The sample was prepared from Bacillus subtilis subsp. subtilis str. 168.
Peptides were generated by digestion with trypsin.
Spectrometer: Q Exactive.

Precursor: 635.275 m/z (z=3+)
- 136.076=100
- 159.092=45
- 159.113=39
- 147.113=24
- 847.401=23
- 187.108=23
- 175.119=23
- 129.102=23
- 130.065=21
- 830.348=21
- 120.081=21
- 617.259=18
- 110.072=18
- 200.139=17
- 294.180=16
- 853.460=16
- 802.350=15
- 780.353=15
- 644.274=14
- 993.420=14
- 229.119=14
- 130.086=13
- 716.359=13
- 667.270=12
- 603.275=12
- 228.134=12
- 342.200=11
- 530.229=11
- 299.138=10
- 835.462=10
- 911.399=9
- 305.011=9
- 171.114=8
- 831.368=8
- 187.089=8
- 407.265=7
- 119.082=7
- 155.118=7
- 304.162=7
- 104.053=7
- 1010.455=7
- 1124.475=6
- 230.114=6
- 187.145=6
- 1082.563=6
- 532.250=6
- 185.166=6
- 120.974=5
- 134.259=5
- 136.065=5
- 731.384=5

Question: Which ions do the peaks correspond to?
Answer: y1 at 175.119, y2 at 304.162, y5 at 667.270, y6 at 780.353, y7 at 911.399, b5 at 530.229, b6 at 644.274, b7 at 830.348, b8 at 993.420, b9 at 1124.475, y5-CH4SO at 603.275, y6-CH4SO at 716.359, y7-CH4SO at 847.401, y8-CH4SO at 1010.455, imm M at 104.053, imm Y at 136.076, imm W at 159.092

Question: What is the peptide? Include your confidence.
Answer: RSGNDNWYMLSM[Oxidation]EER
Certainty: confident

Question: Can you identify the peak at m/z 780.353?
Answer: Peak m/z 780.353 -> y6: the last 6 residues (LSMEER), charge 1+.

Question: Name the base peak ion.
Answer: The peak at m/z 136.076 belongs to imm Y, i.e. the immonium ion of tyrosine.